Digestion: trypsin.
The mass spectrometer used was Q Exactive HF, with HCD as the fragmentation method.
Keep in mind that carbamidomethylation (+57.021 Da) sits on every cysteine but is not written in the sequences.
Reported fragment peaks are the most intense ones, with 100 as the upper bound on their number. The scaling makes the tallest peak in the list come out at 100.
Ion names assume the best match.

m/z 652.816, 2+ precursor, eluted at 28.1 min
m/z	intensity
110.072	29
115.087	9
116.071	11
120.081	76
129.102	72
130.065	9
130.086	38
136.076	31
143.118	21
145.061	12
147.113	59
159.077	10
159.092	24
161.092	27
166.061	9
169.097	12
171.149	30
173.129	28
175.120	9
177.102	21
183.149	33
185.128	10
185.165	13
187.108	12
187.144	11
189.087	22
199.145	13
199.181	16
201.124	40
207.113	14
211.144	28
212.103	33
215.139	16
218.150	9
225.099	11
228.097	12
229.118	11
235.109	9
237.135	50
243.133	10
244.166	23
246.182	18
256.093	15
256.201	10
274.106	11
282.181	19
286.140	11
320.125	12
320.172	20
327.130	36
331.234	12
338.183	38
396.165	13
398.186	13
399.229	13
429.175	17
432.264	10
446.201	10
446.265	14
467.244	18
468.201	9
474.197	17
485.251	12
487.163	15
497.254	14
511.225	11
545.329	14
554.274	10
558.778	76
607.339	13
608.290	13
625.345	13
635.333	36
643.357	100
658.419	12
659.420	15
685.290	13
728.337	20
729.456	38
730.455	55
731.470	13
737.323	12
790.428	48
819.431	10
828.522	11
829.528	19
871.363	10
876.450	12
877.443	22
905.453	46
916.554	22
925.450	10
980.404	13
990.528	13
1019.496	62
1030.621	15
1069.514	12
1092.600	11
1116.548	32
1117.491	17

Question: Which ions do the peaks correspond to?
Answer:
mz,ion
147.11,y1+
246.18,y2+
432.26,y3+
643.36,y5+
790.43,y6+
905.45,y7+
1019.50,y8+
1116.55,y9+
558.78,y9++
189.09,b2+
286.14,b3+
129.10,y1-H2O+
130.09,y1-NH3+
161.09,a2+
327.13,internal PND
398.19,internal PNW
474.20,internal PNDF
497.25,internal PNWV
685.29,internal PNDFPN
120.08,imm. F
159.09,imm. W

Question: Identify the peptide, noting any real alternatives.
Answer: TSPNDFPNWVK, 99%

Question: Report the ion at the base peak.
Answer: The signal at m/z 643.357 corresponds to y5+, namely the last 5 residues (PNWVK), charge 1+.

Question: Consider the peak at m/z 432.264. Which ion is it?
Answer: m/z 432.264 is y3+: the last 3 residues (WVK), charge 1+.

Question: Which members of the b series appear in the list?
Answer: b2 and b3.